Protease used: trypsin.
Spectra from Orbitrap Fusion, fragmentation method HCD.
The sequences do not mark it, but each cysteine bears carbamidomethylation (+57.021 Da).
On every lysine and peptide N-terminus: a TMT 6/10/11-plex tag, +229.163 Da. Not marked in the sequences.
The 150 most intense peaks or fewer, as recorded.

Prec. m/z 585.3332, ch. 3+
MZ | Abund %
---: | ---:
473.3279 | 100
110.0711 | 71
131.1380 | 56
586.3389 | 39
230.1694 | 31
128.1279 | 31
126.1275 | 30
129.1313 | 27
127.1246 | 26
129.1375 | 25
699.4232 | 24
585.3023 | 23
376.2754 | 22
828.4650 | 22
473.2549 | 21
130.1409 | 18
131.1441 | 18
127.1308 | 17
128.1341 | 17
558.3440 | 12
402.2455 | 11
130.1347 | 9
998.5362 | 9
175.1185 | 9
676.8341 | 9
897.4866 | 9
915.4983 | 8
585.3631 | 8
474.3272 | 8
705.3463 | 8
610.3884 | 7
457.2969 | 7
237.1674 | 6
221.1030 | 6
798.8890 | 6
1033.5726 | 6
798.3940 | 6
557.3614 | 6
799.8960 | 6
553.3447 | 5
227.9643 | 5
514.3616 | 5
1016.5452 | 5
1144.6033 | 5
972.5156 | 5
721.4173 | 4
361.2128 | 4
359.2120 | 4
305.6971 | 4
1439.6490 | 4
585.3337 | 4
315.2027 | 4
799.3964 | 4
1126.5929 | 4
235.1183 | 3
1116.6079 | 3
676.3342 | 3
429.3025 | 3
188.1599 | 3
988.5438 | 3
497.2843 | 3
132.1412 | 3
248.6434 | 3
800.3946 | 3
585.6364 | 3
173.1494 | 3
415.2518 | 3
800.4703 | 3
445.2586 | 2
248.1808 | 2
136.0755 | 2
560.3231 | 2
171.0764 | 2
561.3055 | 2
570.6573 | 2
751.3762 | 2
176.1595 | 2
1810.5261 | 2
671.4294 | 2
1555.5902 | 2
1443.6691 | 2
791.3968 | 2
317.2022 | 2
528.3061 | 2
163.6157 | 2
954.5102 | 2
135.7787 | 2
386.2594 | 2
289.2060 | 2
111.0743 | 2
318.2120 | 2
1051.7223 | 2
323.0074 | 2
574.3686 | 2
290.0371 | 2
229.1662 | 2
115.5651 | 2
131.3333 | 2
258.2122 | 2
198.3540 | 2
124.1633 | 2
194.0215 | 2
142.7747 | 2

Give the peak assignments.
110.07: immonium H, 111.07: immonium H isotope, 126.13: tag reporter, 127.12: tag reporter, 127.13: tag reporter, 128.13: tag reporter, 128.13: tag reporter, 129.13: tag reporter, 129.14: tag reporter, 130.13: tag reporter, 130.14: tag reporter, 131.14: tag reporter, 131.14: tag reporter, 132.14: tag reporter isotope, 230.17: whole tag, 235.12: int. HP, 237.17: y2++, 305.70: y3++, 359.21: b1, 361.21: y4-NH3++, 376.28: y1, 445.26: a2, 473.25: b2, 473.33: y2, 474.33: y2 isotope, 558.34: a3, 585.33: parent+++, 610.39: y3, 671.43: a4, 699.42: b4, 721.42: y4-NH3, 800.47: a5, 828.47: b5, 897.49: b6-H2O, 915.50: b6, 988.54: a7, 998.54: b7-H2O, 1016.55: b7, 1116.61: a8, 1126.59: b8-H2O, 1144.60: b8

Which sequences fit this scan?
ENIIESTQHPK 0.99

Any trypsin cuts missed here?
No, none.

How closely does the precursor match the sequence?
Error +0.1 ppm vs. calculated m/z 585.3331.